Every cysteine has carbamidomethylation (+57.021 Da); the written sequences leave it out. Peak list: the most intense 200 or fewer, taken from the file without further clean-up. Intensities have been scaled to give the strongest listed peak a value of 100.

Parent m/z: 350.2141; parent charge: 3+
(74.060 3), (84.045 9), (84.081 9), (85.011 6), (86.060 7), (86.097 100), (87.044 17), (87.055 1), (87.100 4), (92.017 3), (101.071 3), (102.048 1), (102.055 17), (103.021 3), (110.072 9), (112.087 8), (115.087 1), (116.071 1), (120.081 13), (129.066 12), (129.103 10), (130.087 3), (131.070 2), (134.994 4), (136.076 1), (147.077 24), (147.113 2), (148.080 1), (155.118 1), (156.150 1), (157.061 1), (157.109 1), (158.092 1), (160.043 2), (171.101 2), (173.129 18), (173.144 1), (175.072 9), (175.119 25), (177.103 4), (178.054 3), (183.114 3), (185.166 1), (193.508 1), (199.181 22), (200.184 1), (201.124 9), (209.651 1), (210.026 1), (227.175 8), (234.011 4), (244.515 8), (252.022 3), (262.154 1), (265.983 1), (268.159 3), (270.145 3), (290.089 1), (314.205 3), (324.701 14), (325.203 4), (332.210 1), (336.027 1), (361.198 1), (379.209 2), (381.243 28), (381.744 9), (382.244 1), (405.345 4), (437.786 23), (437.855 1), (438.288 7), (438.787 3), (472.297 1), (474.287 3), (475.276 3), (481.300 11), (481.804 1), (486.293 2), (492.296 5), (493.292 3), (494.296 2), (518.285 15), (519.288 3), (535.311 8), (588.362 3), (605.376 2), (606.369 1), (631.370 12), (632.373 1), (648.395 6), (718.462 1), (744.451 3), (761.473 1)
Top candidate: SSLLLGFRR [confident]
Modifications: none | Precursor error: +1.5 ppm | Intensity explained: 67% | Cleavages seen: 6 of 8 | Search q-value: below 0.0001 | Order not shown by the fragments: G6-R8
Fragment ions:
y1: 175.12
y4: 535.31
y4++: 268.16
y5: 648.40
y5++: 324.70
y6: 761.47
y6++: 381.24
y7++: 437.79
y8++: 481.30
b2: 175.07
y1-H2O: 157.11
y1-NH3: 158.09
y4-NH3: 518.29
y5-NH3: 631.37
y6-NH3: 744.45
y8-H2O++: 472.30
b2-H2O: 157.06
b3-H2O: 270.15
a2: 147.08
int SL-CO: 173.13
int SL-H2O: 183.11
int LL-CO: 199.18
int SL: 201.12
int LL: 227.18
int GFR: 361.20
int LGFR: 474.29
L/I immonium: 86.10
R-NH3 immonium: 112.09
F immonium: 120.08
L/I immonium isotope: 87.10
a2 isotope: 148.08
int LL-CO isotope: 200.18
y5++ isotope: 325.20
y6++ isotope: 381.74
y6++ 2nd isotope: 382.24
y7++ isotope: 438.29
y7++ 2nd isotope: 438.79
y8++ isotope: 481.80
y4-NH3 isotope: 519.29
y5-NH3 isotope: 632.37

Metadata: enzyme=trypsin. MS/MS acquired on Q Exactive.